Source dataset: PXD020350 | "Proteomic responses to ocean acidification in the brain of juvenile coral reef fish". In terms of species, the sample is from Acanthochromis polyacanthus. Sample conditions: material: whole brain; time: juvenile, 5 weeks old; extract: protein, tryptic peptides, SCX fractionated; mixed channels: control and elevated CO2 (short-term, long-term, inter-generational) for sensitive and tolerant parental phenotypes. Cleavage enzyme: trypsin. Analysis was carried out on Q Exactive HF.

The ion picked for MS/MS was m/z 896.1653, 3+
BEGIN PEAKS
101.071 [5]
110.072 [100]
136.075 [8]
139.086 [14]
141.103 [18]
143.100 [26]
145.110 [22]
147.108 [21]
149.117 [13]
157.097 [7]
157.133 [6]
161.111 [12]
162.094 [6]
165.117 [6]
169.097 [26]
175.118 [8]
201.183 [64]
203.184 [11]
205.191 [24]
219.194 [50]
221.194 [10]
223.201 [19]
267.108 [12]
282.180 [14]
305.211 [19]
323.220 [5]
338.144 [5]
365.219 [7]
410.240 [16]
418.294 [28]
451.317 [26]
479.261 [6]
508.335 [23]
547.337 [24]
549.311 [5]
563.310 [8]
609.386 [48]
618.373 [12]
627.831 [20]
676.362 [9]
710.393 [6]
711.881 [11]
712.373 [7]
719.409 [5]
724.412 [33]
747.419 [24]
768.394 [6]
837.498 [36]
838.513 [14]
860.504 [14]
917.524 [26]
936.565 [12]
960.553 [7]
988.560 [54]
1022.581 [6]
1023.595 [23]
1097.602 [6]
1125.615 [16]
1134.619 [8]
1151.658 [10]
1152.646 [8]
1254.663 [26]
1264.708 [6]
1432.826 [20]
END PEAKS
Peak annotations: 451.32: y1 +K[iTRAQ8plex] | 508.34: y2 +G | 609.39: y3 +T | 724.41: y4 +D | 837.50: y5 +L | 936.57: y6 +V | 1023.60: y7 +S | 1151.66: y8 +Q | 1432.83: y11 +PAI | 418.29: b1 +[iTRAQ8plex]-L | 547.34: b2 +E | 618.37: b3 +A | 747.42: b4 +E | 860.50: b5 +L | 917.52: b6 +G | 988.56: b7 +A | 1125.62: b8 +H | 563.31: b8++ | 1254.66: b9 +E | 627.83: b9++ | 676.36: b10++ +P | 711.88: b11++ +A | 410.24: y5-H2O++ | 1134.62: y8-NH3 | 141.10: int. PA-CO | 169.10: int. PA | 267.11: int. HE | 282.18: int. PAI | 338.14: int. AHE | 101.07: imm Q | 110.07: imm H | 305.21: tag ion
Best hit: [iTRAQ8plex]-LEAELGAHEPAIQSVLDTGK[iTRAQ8plex] - 99%
Chemical formula: C104[13C]14H196N30[15N]2O38; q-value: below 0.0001; Source protein: Spectrin alpha chain, non-erythrocytic 1 (A0A3Q1EVZ1); Position in protein: 1691-1710; Measured neutral mass: 2685.474 Da; Order not shown by the fragments: none